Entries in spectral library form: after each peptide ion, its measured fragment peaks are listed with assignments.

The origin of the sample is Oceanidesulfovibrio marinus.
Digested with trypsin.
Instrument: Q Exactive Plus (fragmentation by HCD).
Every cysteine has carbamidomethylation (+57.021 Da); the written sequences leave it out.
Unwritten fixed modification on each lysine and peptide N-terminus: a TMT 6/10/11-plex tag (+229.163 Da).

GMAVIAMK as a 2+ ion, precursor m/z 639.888
m_z=102.055 | I=8
m_z=110.072 | I=35
m_z=120.081 | I=52
m_z=136.076 | I=31
m_z=141.102 | I=18
m_z=156.077 | I=31
m_z=159.091 | I=11
m_z=169.097 | I=20
m_z=175.119 | I=28
m_z=220.128 | I=12
m_z=230.170 | I=100 | id=whole tag
m_z=248.180 | I=88
m_z=284.124 | I=22
m_z=329.238 | I=11
m_z=376.275 | I=52 | id=y1
m_z=386.249 | I=8
m_z=403.197 | I=9
m_z=419.243 | I=11
m_z=431.192 | I=11
m_z=473.328 | I=10
m_z=489.273 | I=8 | id=b3
m_z=489.359 | I=10
m_z=490.321 | I=10
m_z=516.299 | I=10
m_z=578.352 | I=14 | id=y3
m_z=588.337 | I=14 | id=b4
m_z=593.845 | I=19
m_z=607.810 | I=8
m_z=659.363 | I=10
m_z=691.437 | I=12 | id=y4
m_z=701.425 | I=8 | id=b5
m_z=771.491 | I=12
m_z=772.465 | I=8 | id=b6
m_z=784.433 | I=8
m_z=788.507 | I=20
m_z=790.510 | I=10 | id=y5
m_z=860.416 | I=9
m_z=1120.658 | I=14
m_z=1121.650 | I=21
m_z=1122.673 | I=15
Estimated confidence: 0.99

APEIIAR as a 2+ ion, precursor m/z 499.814
m_z=110.072 | I=12
m_z=112.087 | I=10 | id=R-NH3 immonium
m_z=114.066 | I=6
m_z=115.087 | I=5
m_z=116.071 | I=5
m_z=124.950 | I=5
m_z=136.076 | I=9
m_z=158.092 | I=18 | id=y1-NH3
m_z=175.119 | I=100 | id=y1
m_z=176.160 | I=6
m_z=227.102 | I=5 | id=internal PE
m_z=229.129 | I=23 | id=y2-NH3
m_z=230.170 | I=63 | id=whole tag
m_z=248.180 | I=21
m_z=273.212 | I=29 | id=a1
m_z=301.207 | I=55 | id=b1
m_z=338.183 | I=6
m_z=340.186 | I=8 | id=internal PEI
m_z=358.228 | I=7
m_z=365.238 | I=5
m_z=376.275 | I=12
m_z=448.764 | I=5
m_z=471.312 | I=5
m_z=472.324 | I=24 | id=y4
m_z=478.305 | I=14
m_z=478.637 | I=12
m_z=478.970 | I=5
m_z=493.292 | I=5
m_z=527.302 | I=33 | id=b3
m_z=600.355 | I=5
m_z=617.866 | I=5
m_z=640.386 | I=48 | id=b4
m_z=669.375 | I=12
m_z=669.876 | I=14
m_z=698.419 | I=47 | id=y6
m_z=753.471 | I=24 | id=b5
m_z=769.457 | I=11
m_z=824.511 | I=12 | id=b6
m_z=840.494 | I=32
m_z=844.501 | I=22
Estimated confidence: 0.95

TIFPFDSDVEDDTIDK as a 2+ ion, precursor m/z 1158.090
m_z=170.081 | I=8
m_z=175.118 | I=10
m_z=218.101 | I=10
m_z=230.170 | I=48 | id=whole tag
m_z=263.139 | I=9
m_z=303.222 | I=7 | id=a1
m_z=317.062 | I=8
m_z=331.217 | I=47 | id=b1
m_z=343.252 | I=9
m_z=376.275 | I=100 | id=y1
m_z=414.290 | I=6
m_z=416.306 | I=13 | id=a2
m_z=444.301 | I=68 | id=b2
m_z=491.302 | I=17 | id=y2
m_z=563.375 | I=18 | id=a3
m_z=586.376 | I=9 | id=y3-H2O
m_z=591.370 | I=99 | id=b3
m_z=699.458 | I=7
m_z=705.434 | I=38 | id=y4
m_z=743.441 | I=12
m_z=755.439 | I=14
m_z=820.460 | I=24 | id=y5
m_z=835.486 | I=6 | id=b5
m_z=862.904 | I=7 | id=y13^2
m_z=935.486 | I=8 | id=y6
m_z=950.517 | I=40 | id=b6
m_z=1035.038 | I=7
m_z=1064.529 | I=7 | id=y7
m_z=1148.615 | I=8
m_z=1149.087 | I=24 | id=prec-H2O^2
m_z=1152.576 | I=15 | id=b8
m_z=1163.598 | I=17 | id=y8
m_z=1365.658 | I=31 | id=y10
m_z=1495.703 | I=8 | id=b11
m_z=1610.765 | I=10
m_z=1611.732 | I=7
m_z=1724.805 | I=40 | id=y13
m_z=1871.876 | I=12 | id=y14
m_z=1939.902 | I=14 | id=b15
m_z=2159.055 | I=8
Estimated confidence: 0.99

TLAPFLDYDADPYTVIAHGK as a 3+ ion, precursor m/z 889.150
m_z=110.071 | I=19 | id=H immonium
m_z=136.076 | I=38 | id=Y immonium
m_z=230.170 | I=26 | id=whole tag
m_z=233.128 | I=21 | id=internal PY-CO
m_z=261.123 | I=16 | id=internal PY
m_z=279.097 | I=11 | id=internal DY
m_z=285.681 | I=42 | id=y3^2
m_z=321.200 | I=22 | id=y4^2
m_z=331.217 | I=15 | id=b1
m_z=344.160 | I=63 | id=internal PYT-H2O
m_z=362.170 | I=23 | id=internal PYT
m_z=376.275 | I=25 | id=y1
m_z=377.741 | I=19 | id=y5^2
m_z=433.296 | I=97 | id=y2
m_z=444.301 | I=24 | id=b2
m_z=471.758 | I=12
m_z=473.238 | I=15 | id=internal PFLD
m_z=477.800 | I=15 | id=y7^2
m_z=508.296 | I=82
m_z=515.338 | I=100 | id=b3
m_z=570.355 | I=100 | id=y3
m_z=607.858 | I=79 | id=y9^2
m_z=609.344 | I=49
m_z=641.392 | I=85 | id=y4
m_z=659.319 | I=24
m_z=754.477 | I=53 | id=y5
m_z=759.460 | I=30 | id=b5
m_z=829.424 | I=16
m_z=853.546 | I=21 | id=y6
m_z=872.544 | I=21 | id=b6
m_z=942.508 | I=21
m_z=954.592 | I=12 | id=y7
m_z=987.570 | I=41 | id=b7
m_z=1055.595 | I=20
m_z=1168.678 | I=18
m_z=1214.708 | I=31 | id=y9
m_z=1265.657 | I=13 | id=b9
m_z=1269.726 | I=11
m_z=1336.697 | I=12 | id=b10
m_z=1451.724 | I=75 | id=b11
Estimated confidence: 0.99

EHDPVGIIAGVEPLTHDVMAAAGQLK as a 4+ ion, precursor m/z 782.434
m_z=104.053 | I=6 | id=M immonium
m_z=186.087 | I=7 | id=internal GQ
m_z=230.170 | I=9 | id=whole tag
m_z=300.207 | I=7
m_z=306.152 | I=13 | id=b3^2
m_z=354.678 | I=16 | id=b4^2
m_z=376.275 | I=69 | id=y1
m_z=390.215 | I=16
m_z=404.212 | I=18 | id=b5^2
m_z=432.723 | I=100 | id=b6^2
m_z=475.268 | I=41
m_z=489.266 | I=74 | id=b7^2
m_z=489.358 | I=37 | id=y2
m_z=523.343 | I=5
m_z=531.810 | I=7
m_z=545.807 | I=27 | id=b8^2
m_z=555.240 | I=8
m_z=581.326 | I=20 | id=b9^2
m_z=609.837 | I=19 | id=b10^2
m_z=611.297 | I=34 | id=b3
m_z=617.417 | I=12 | id=y3
m_z=626.277 | I=9
m_z=674.439 | I=40 | id=y4
m_z=707.407 | I=9
m_z=708.409 | I=11
m_z=723.892 | I=6 | id=b12^2
m_z=742.413 | I=8
m_z=745.476 | I=21 | id=y5
m_z=816.513 | I=10 | id=y6
m_z=839.505 | I=7
m_z=840.968 | I=13 | id=y14^2
m_z=864.440 | I=13 | id=b6
m_z=887.550 | I=8 | id=y7
m_z=977.524 | I=13 | id=b7
m_z=983.534 | I=12 | id=y17^2
m_z=1018.589 | I=7 | id=y8
m_z=1019.053 | I=11 | id=y18^2
m_z=1055.061 | I=10 | id=b18^2
m_z=1120.582 | I=5 | id=b19^2
m_z=1150.547 | I=5
Estimated confidence: 0.99

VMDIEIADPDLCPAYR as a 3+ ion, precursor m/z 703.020
m_z=102.055 | I=14 | id=E immonium
m_z=157.133 | I=3 | id=internal IA-CO
m_z=175.119 | I=22 | id=y1
m_z=185.092 | I=7 | id=internal DP-CO
m_z=185.128 | I=4 | id=internal IA
m_z=213.087 | I=26 | id=internal DP
m_z=230.170 | I=11 | id=whole tag
m_z=288.202 | I=93
m_z=300.154 | I=9 | id=internal IAD
m_z=317.201 | I=4
m_z=326.170 | I=9 | id=internal PDL
m_z=328.113 | I=8 | id=internal DPD
m_z=329.238 | I=5 | id=b1
m_z=409.219 | I=6 | id=y3
m_z=430.286 | I=3
m_z=460.278 | I=4 | id=b2
m_z=486.200 | I=5 | id=internal PDLC
m_z=489.245 | I=4 | id=y4-NH3
m_z=496.236 | I=29 | id=y8^2
m_z=506.271 | I=37 | id=y4
m_z=575.305 | I=37 | id=b3
m_z=666.302 | I=23 | id=y5
m_z=688.389 | I=30 | id=b4
m_z=694.861 | I=4
m_z=705.343 | I=21
m_z=779.386 | I=28 | id=y6
m_z=789.438 | I=6 | id=a5
m_z=816.428 | I=4
m_z=817.432 | I=100 | id=b5
m_z=894.413 | I=14 | id=y7
m_z=930.516 | I=12 | id=b6
m_z=991.466 | I=58 | id=y8
m_z=1001.553 | I=7 | id=b7
m_z=1106.492 | I=9 | id=y9
m_z=1116.582 | I=17 | id=b8
m_z=1119.533 | I=47
m_z=1177.532 | I=6 | id=y10
m_z=1248.607 | I=5
m_z=1249.594 | I=3
m_z=1252.610 | I=3
Estimated confidence: 0.99